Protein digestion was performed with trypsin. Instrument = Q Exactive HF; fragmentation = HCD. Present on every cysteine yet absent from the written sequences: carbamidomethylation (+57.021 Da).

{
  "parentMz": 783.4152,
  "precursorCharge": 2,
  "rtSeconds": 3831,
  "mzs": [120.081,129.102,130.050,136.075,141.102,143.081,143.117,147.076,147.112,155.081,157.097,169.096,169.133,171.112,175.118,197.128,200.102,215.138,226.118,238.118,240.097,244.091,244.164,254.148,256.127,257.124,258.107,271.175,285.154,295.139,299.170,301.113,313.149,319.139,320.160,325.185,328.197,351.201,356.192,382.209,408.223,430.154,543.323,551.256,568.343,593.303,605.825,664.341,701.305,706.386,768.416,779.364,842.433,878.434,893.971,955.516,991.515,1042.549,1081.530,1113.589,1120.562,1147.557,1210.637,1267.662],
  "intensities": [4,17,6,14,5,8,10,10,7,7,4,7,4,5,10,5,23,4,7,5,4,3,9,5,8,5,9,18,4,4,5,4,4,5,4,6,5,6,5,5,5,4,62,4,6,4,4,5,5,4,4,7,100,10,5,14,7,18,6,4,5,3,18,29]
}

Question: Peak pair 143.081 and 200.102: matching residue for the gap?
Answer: They sit 57.021 apart, and that matches glycine (G) (residue mass 57.021).

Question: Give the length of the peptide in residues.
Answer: Residues: 17.

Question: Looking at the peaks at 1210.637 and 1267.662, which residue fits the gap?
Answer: Between the peaks lies a gap of 57.025, matching glycine (G), for which the residue mass is 57.021.

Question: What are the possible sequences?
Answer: AAGVGPASLPSDPVTAR
Estimated probability: 99%

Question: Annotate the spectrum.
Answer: 129.102: internal GV-28 | 141.102: internal PA-28 | 143.081: b2 | 155.081: internal GP | 157.097: internal GV | 169.096: internal PA | 169.133: internal PV-28 | 175.118: y1 | 197.128: internal PV | 200.102: b3 | 226.118: internal GPA | 238.118: internal PAS-18 | 254.148: internal VGP | 256.127: internal PAS | 271.175: a4 | 285.154: internal AGVG | 299.170: b4 | 313.149: internal GPAS | 325.185: internal VGPA | 328.197: a5 | 356.192: b5 | 543.323: y5 | 593.303: b8-18 | 605.825: y12^2+ | 706.386: b9-18 | 842.433: y8 | 955.516: y9 | 1042.549: y10 | 1113.589: y11 | 1120.562: b13 | 1210.637: y12 | 1267.662: y13

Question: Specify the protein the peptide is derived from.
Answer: Titin (Ttn, A2ASS6), residues 18189 to 18205.

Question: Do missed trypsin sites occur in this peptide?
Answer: Count: 0.

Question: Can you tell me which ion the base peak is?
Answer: The ion at m/z 842.433 is y8, corresponding to the last 8 residues (PSDPVTAR), charge 1+.